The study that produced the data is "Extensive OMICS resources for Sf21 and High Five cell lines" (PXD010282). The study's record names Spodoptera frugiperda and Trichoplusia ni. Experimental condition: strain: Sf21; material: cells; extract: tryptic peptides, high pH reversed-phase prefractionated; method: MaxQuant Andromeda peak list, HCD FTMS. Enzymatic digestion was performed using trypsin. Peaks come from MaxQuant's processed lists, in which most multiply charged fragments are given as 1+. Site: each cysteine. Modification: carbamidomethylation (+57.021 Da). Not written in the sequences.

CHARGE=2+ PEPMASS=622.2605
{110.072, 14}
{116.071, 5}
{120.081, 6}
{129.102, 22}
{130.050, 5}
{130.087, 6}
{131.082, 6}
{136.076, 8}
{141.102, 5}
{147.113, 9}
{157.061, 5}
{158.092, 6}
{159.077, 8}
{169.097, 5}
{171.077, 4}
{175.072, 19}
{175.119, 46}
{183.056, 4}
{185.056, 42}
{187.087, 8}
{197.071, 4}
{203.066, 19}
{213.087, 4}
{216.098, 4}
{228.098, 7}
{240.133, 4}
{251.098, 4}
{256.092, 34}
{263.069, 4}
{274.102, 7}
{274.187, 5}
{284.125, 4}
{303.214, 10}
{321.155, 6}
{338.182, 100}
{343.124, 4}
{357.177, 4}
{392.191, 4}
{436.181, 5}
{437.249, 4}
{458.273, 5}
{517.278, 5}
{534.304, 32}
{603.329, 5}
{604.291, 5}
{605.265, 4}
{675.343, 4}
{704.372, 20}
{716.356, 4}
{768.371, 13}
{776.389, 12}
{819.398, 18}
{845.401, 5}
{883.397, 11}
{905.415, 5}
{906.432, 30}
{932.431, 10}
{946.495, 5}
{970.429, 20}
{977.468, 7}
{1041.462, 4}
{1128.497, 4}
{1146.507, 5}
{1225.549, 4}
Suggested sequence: DSASDM[Oxidation]SPYVR
Match probability: 90%
Next best: none
Modifications: oxidation on M6; Elemental formula: C50H78N14O21S; Mass error: -9.8 ppm; Explained intensity: 54%; Backbone bonds with an ion: 9 of 10; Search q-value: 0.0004; Residues the ladder does not order: M6-S7
Fragment annotation: 131.082 = internal SA-CO, 136.076 = Y immonium, 158.092 = y1-NH3, 159.077 = internal SA, 175.072 = a2, 175.119 = y1, 185.056 = b2-H2O, 203.066 = b2, 256.092 = b3-H2O, 263.069 = internal DM[Oxidation], 274.102 = b3, 274.187 = y2, 343.124 = b4-H2O, 437.249 = y3, 517.278 = y4-NH3, 534.304 = y4, 603.329 = y5-H2O, 704.372 = y6-CH4SO, 768.371 = y6, 819.398 = y7-CH4SO, 883.397 = y7, 906.432 = y8-CH4SO, 970.429 = y8, 977.468 = y9-CH4SO, 1041.462 = y9, 1128.497 = y10